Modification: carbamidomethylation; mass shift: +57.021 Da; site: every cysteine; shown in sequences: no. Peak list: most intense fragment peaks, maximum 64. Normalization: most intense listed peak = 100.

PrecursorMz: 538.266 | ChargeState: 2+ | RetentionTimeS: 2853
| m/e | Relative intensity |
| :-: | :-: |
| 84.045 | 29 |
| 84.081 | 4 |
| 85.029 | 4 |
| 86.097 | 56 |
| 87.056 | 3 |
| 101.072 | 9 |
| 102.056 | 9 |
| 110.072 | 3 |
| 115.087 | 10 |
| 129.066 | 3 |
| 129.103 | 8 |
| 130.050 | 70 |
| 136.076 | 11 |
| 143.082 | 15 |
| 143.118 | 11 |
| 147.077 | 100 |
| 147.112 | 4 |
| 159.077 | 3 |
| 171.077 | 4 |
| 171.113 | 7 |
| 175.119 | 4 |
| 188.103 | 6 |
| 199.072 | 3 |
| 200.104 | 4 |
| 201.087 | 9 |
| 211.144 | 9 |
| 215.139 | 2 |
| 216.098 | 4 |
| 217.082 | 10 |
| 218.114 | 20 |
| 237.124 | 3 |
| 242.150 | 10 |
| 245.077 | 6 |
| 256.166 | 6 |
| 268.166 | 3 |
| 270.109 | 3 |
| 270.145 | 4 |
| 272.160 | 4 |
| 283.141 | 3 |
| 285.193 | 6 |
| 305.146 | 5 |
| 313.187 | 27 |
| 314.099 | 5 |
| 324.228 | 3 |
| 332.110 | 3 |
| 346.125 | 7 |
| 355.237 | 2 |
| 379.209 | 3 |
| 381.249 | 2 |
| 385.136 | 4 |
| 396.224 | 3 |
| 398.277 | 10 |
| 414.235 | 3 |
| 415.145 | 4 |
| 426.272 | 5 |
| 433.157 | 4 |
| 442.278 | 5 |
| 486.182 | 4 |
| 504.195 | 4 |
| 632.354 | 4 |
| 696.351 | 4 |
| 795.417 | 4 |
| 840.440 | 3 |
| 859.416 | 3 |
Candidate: AALGITDESAQ - 0.99
Mods: none
Elemental formula: C44H74N12O19
Calculated mass: 1074.5193 Da
Matched intensity: 78%
Backbone bonds with an ion: 7 of 10
Protein: TPR domain protein (PBR_1107, D8E017)
Position in protein: 456-466
Organism: Segatella baroniae
Peak annotations:
* 147.077 = y1+
* 130.050 = y1-NH3+
* 86.097 = Imm-L/I
* 84.045 = Imm-E-H2O
* 313.187 = b4+
* 218.114 = y2+
* 143.082 = b2+
* 143.118 = int(LG-CO)
* 242.150 = int(ALG)
* 115.087 = a2+
* 217.082 = int(TD)
* 398.277 = a5+
* 102.056 = Imm-E
* 201.087 = y2-NH3+
* 101.072 = Imm-Q
* 171.113 = int(LG)
* 346.125 = int(TDE)
* 245.077 = int(DE)
* 285.193 = a4+
* 256.166 = b3+
* 426.272 = b5+
* 314.099 = int(DES-H2O)
* 305.146 = y3+
* 200.104 = y2-H2O+
* 433.157 = int(TDES)
* 272.160 = int(GIT)
* 199.072 = int(TD-H2O)
* 159.077 = int(SA)
* 332.110 = int(DES)
* 129.066 = y1-H2O+
* 355.237 = int(ALGI)
* 215.139 = int(IT)

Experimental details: This sample is of Segatella baroniae B14 origin. Sample conditions: strain: B14; material: cells; medium: M2-B. Protein digestion was performed with trypsin. Peptides were fragmented with HCD and the spectra were recorded on Q Exactive HF.